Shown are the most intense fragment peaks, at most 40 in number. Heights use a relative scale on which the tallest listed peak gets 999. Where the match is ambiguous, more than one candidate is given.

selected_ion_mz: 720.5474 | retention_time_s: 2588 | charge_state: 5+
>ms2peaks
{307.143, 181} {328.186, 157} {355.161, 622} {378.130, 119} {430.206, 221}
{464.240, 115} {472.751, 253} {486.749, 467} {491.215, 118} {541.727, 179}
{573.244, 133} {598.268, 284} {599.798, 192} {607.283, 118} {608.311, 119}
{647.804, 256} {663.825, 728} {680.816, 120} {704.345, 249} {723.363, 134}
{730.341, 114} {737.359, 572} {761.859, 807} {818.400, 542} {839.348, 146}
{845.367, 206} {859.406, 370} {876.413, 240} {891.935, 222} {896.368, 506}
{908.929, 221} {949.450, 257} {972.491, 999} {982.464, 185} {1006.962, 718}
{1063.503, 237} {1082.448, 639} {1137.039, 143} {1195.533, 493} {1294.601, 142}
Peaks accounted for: 307.143 y2+ +C[Carbamidomethyl]K, 573.244 y4+ +HE, 839.348 y6+ +HE, 896.368 y7+ +G, 1082.448 y8+ +W, 541.727 y8++, 1195.533 y9+ +I, 598.268 y9++, 1294.601 y10+ +V, 647.804 y10++, 704.345 y11++ +L, 761.859 y12++ +D, 818.400 y13++ +I, 891.935 y14++ +F, 949.450 y15++ +D, 1006.962 y16++ +D, 1063.503 y17++ +L, 1137.039 y18++ +F, 876.413 y21+++ +PEQ, 859.406 b8+, 430.206 b8++, 972.491 b9+ +I, 486.749 b9++, 599.798 b11++ +PE, 663.825 b12++ +Q, 737.359 b13++ +F, 908.929 b16++ +LDD, 982.464 b17++ +F, 328.186 internal-DLV, 355.161 internal-PEQ, 378.130 internal-DDF, 491.215 internal-FLDD, 730.341 internal-PEQFLD
Likeliest peptide: SKHGSTNFIPEQFLDDFIDLVIWGHEHEC[Carbamidomethyl]K
Match confidence: very strong, 99%
Mods: carbamidomethylation on C29
Elemental formula: C163H236N42O49S
Calculated mass: 3597.6987 Da
Precursor mass error: +0.5 ppm
Explained intensity: 92%
Source protein: Double-strand break repair protein MRE11 (MRE11, P49959)
Species: Homo sapiens
Precursor neutral mass: 3597.701 Da
Residues the ladder does not order: S1-F8, P10-E11, H25-E26, H27-E28, C29-K30

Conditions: The sample comes from Homo sapiens. Digestion: trypsin. Note that fragmentation was by HCD.